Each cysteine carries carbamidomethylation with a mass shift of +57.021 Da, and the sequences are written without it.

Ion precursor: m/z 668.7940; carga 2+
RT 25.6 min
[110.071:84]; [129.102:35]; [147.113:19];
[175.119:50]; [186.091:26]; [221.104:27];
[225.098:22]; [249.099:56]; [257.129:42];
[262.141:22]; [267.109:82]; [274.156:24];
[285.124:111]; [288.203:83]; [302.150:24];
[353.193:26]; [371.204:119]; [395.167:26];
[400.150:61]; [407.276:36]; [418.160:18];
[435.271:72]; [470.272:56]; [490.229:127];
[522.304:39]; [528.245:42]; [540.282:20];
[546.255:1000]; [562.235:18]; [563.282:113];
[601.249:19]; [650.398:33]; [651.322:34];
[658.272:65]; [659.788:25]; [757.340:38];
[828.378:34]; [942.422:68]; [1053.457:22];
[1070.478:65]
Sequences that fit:
* EHQNAVGHCER | 99%
Modified residues: only the fixed ones; Chemical formula: C52H81N21O19S; Calculated monoisotopic mass: 1335.5738 Da; Share of listed intensity explained: 23%; Bond coverage: 7 of 10; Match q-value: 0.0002; Observed mass: 1335.573 Da
Peak identities: 175.119: y1+, 601.249: y4+, 658.272: y5+, 757.340: y6+, 828.378: y7+, 942.422: y8+, 1070.478: y9+, 267.109: b2+, 395.167: b3+, 1053.457: y9-NH3+, 249.099: b2-H2O+, 562.235: b5-H2O+, 659.788: precursor-H2O++, 110.071: immonium H

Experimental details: The protease here was trypsin. Instrument = Orbitrap Exploris 480; fragmentation = HCD.